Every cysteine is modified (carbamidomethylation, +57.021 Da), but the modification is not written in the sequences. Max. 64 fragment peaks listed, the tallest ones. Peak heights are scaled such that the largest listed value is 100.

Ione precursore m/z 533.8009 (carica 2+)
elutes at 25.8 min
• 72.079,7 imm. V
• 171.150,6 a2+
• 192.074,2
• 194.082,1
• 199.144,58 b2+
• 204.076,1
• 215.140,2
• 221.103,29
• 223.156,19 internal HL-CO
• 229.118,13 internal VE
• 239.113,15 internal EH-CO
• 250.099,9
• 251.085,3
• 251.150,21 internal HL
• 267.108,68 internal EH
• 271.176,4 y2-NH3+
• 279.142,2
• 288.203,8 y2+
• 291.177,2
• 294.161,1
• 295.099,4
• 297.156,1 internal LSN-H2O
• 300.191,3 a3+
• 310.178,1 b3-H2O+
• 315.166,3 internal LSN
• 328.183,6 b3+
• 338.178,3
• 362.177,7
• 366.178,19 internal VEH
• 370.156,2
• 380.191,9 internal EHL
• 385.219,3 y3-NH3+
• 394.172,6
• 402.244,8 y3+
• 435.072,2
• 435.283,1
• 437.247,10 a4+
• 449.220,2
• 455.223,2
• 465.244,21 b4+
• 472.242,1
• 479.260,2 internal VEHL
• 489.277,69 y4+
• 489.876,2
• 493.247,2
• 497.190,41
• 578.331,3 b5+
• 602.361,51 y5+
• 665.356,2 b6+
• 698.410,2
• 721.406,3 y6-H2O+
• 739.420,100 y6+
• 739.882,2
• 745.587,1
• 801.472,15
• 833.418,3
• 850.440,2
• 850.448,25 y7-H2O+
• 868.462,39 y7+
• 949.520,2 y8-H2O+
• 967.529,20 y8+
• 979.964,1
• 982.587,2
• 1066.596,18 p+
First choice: VVEHLSNLR, firm, 99%
PTMs: none
Precursor error: -5.5 ppm
Intensity explained: 81%
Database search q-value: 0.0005
Precursor neutral mass: 1065.587 Da
Residues the ladder does not order: L8-R9

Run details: Sample details: extract: tryptic peptide digest. Digested with trypsin. For these measurements the instrument was timsTOF HT.